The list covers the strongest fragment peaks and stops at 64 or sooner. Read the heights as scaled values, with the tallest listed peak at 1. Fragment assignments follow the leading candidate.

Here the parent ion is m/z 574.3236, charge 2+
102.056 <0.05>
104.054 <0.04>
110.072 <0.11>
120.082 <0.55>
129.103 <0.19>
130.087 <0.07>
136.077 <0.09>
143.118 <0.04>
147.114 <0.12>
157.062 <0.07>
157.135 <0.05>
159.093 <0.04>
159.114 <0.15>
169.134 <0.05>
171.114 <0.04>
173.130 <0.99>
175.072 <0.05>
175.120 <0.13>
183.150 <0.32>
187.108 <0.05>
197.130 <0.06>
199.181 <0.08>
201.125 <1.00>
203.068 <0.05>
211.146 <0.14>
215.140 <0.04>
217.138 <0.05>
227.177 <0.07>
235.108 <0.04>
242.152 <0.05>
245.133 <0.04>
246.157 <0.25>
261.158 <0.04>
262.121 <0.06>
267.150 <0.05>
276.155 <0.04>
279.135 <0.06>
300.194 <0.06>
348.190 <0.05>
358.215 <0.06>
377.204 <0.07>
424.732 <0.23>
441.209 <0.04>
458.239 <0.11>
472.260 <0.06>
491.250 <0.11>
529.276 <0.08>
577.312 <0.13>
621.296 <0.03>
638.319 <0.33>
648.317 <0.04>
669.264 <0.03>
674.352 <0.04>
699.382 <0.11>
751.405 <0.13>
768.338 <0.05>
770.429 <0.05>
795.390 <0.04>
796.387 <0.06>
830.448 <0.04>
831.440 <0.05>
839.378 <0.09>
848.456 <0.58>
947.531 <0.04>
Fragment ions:
y1 +K 147.114
y2 +E 276.155
y3 +T 377.204
y4 +N 491.250
y5 +F 638.319
y6 +I 751.405
y7 +P 848.456
y7²⁺ 424.732
y8 +V 947.531
b2 +SL 201.125
b3 +V 300.194
y1-H2O 129.103
y1-NH3 130.087
y5-NH3 621.296
y7-H2O 830.448
y7-NH3 831.440
a2 173.130
VP-CO internal 169.134
PI-CO internal 183.150
VP internal 197.130
PI internal 211.146
FN internal 262.121
PIF internal 358.215
PIFN internal 472.260
imm(E) 102.056
imm(F) 120.082
Candidates:
#1 SLVPIFNTEK (high, 99%)
Modifications: none | Chemical formula: C53H86N12O16 | Monoisotopic mass: 1146.6285 Da | Explained intensity: 68% | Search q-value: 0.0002 | Residues whose order the peaks leave open: S1-L2

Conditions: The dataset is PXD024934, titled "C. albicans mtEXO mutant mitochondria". Sample source (organism): Candida albicans. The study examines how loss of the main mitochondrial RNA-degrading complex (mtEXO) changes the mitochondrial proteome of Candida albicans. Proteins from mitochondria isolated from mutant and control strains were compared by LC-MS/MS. Conditions of this sample: material: isolated mitochondria; extract: FASP trypsin digest. Peptides were produced with trypsin as the protease. Spectra were recorded on LTQ Orbitrap Elite using HCD fragmentation.